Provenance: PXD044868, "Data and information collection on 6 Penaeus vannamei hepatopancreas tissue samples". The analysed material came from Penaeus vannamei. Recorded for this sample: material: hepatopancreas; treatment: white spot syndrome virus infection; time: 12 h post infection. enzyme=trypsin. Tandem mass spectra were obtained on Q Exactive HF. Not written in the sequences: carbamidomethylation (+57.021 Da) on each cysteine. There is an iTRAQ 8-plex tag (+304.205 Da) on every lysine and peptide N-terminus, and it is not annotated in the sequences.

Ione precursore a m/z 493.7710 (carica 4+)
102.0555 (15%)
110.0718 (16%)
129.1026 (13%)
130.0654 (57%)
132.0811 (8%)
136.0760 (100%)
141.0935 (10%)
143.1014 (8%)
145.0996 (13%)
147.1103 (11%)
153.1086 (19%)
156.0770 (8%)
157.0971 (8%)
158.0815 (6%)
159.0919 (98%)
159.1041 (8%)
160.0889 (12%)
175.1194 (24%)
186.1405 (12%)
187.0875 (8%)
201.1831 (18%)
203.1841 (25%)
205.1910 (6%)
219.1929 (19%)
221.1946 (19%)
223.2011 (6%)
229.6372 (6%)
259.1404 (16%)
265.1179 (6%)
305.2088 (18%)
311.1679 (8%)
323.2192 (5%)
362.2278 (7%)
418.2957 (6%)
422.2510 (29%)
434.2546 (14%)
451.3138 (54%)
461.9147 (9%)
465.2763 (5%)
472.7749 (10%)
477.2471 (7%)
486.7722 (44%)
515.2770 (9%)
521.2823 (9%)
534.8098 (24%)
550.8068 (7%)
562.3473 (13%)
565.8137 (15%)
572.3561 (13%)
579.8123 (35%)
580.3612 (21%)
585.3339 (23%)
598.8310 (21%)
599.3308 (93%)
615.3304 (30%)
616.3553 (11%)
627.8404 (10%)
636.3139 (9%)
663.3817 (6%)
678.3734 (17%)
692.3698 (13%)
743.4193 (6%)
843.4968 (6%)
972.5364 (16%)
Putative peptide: RPGLDEWAYEK
Match confidence: 98%
Modifications: only the fixed ones; Chemical formula: C76[13C]14H138N22[15N]2O25; Mass error: -6.4 ppm; Share of listed intensity explained: 41%; Bonds covered: 6 of 10; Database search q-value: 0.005; Observed mass: 1971.055 Da; Residues the ladder does not order: R1-D5
Peak identities:
102.0555,immonium E
136.0760,immonium Y
159.0919,immonium W
305.2088,tag ion
422.2510,b5 2+
451.3138,y1
486.7722,b6 2+
562.3473,y2-H2O
579.8123,b7 2+
580.3612,y2
615.3304,b8 2+
743.4193,y3
843.4968,b5
972.5364,b6